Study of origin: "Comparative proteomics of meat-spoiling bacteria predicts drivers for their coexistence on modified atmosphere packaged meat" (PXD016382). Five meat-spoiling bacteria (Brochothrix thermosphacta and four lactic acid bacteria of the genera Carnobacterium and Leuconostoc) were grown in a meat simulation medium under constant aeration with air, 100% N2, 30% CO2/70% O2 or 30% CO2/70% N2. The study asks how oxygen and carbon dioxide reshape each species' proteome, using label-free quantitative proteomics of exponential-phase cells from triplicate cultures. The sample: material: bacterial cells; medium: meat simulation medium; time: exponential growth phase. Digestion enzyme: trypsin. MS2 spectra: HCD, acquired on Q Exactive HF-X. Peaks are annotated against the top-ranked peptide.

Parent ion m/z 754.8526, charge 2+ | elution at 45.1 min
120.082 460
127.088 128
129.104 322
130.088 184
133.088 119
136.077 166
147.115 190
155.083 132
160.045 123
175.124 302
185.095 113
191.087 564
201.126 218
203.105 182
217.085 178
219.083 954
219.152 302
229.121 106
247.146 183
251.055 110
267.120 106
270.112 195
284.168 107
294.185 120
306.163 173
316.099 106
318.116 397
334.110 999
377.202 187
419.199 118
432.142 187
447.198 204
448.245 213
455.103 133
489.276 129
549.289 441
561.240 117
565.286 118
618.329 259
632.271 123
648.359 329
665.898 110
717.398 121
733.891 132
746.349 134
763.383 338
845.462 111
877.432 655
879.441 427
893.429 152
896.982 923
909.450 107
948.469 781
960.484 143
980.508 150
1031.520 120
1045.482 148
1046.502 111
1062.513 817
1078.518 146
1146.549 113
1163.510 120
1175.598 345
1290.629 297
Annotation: b2-CH4SO 155.083, y1 175.124, a2 191.087, int. VT 201.126, b2 219.083, int. DL 229.121, b3-CH4SO 270.112, y2 306.163, b3-H2O 316.099, b3 334.110, y3 377.202, a4 419.199, b4 447.198, y5 549.289, b5 561.240, y6 648.359, y7 763.383, y8 877.432, y9 948.469, y10-NH3 1045.482, y10 1062.513, y11 1175.598, y12 1290.629
Assignment: M(+15.99)ADLNANDVTAAMR
Probability: 99%
Mods: oxidation on M1
Elemental formula: C59H101N19O23S2
Calculated mass: 1507.6759 Da
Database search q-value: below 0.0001
Protein match: Large ribosomal subunit protein uL11 (rplK, A0A9Q3XTG7)
Location: 111-124